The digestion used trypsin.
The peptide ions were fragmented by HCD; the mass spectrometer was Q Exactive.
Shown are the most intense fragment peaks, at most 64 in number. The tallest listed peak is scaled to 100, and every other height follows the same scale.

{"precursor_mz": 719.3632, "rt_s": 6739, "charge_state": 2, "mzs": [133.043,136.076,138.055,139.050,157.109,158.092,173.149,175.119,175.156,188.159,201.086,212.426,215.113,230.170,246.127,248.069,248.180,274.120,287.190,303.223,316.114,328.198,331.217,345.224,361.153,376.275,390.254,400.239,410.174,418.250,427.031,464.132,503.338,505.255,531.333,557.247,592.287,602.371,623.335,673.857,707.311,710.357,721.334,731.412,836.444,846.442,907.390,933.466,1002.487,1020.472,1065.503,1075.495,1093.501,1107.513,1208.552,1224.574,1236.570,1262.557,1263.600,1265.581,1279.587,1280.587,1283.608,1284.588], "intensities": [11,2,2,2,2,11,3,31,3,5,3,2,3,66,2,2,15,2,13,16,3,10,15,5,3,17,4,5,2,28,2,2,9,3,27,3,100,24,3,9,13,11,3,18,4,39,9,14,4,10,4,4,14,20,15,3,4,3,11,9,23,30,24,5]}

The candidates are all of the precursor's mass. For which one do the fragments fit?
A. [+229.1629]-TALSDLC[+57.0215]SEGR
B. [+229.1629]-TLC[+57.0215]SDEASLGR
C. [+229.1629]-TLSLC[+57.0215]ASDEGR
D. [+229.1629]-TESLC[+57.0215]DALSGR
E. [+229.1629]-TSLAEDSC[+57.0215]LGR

E, [+229.1629]-TSLAEDSC[+57.0215]LGR. Matched b and y ions by option: 6 for A, 6 for B, 6 for C, 4 for D and 17 for E.

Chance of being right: 0.99
Ions assigned:
| m/z | ion |
|---|---|
| 133.043 | imm. C(cam) |
| 157.109 | y1-H2O |
| 158.092 | y1-NH3 |
| 175.119 | y1 |
| 201.086 | internal AE |
| 215.113 | y2-NH3 |
| 230.170 | intact tag |
| 246.127 | internal C[+57.0215]L-CO |
| 248.069 | internal SC[+57.0215] |
| 274.120 | internal C[+57.0215]L |
| 303.223 | a1 |
| 316.114 | internal AED |
| 328.198 | y3-NH3 |
| 331.217 | b1 |
| 345.224 | y3 |
| 361.153 | internal SC[+57.0215]L |
| 390.254 | a2 |
| 400.239 | b2-H2O |
| 410.174 | y7-NH3^2 |
| 418.250 | b2 |
| 503.338 | a3 |
| 505.255 | y4 |
| 531.333 | b3 |
| 592.287 | y5 |
| 602.371 | b4 |
| 707.311 | y6 |
| 710.357 | p-H2O^2 |
| 731.412 | b5 |
| 846.442 | b6 |
| 907.390 | y8 |
| 933.466 | b7 |
| 1020.472 | y9 |
| 1065.503 | a8 |
| 1075.495 | b8-H2O |
| 1093.501 | b8 |
| 1107.513 | y10 |
| 1263.600 | b10 |